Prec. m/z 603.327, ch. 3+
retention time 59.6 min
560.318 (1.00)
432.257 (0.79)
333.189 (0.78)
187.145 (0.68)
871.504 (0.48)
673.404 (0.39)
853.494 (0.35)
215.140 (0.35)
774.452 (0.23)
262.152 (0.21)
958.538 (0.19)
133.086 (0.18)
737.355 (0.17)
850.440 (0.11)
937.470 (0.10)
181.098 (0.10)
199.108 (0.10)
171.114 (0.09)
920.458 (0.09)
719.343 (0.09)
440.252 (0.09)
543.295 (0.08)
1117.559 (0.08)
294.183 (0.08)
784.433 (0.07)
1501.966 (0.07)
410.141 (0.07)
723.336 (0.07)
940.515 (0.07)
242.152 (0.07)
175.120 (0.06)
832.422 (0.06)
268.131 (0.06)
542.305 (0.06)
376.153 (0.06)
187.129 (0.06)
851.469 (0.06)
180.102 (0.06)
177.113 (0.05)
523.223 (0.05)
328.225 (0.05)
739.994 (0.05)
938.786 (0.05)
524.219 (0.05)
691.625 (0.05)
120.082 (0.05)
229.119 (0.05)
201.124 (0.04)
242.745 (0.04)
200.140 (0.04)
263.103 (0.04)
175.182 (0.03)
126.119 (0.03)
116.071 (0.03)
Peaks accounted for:
120.082,imm. F
171.114,internal-VA
175.120,y1
181.098,internal-PT-18
187.145,a2
199.108,internal-PT
201.124,internal-LS
215.140,b2
242.152,internal-LQ
262.152,y2
263.103,internal-DF
328.225,b3
333.189,y3
376.153,internal-LM[Oxidation]D
410.141,internal-M[Oxidation]DF
432.257,y4
440.252,internal-PTLQ
523.223,internal-LM[Oxidation]DF
542.305,y5-18
543.295,y5-17
560.318,y5
673.404,y6
719.343,b6-18
737.355,b6
774.452,y7
832.422,b7-18
850.440,b7
853.494,y8-18
871.504,y8
937.470,b8
940.515,y9-18
958.538,y9
1117.559,b10-18
Best hit: TLLM[Oxidation]DFLSPTLQVASR (99%)
Modified residues: oxidation on M4; Calculated mass: 1806.9550 Da; Matched intensity: 85%; Bond coverage: 12 of 15; Source protein: Bcl-2-like protein 15 (BCL2L15, Q5TBC7); Residues: 17-32; Observed mass: 1806.959 Da

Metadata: Sample origin: Homo sapiens. Fragmentation | HCD.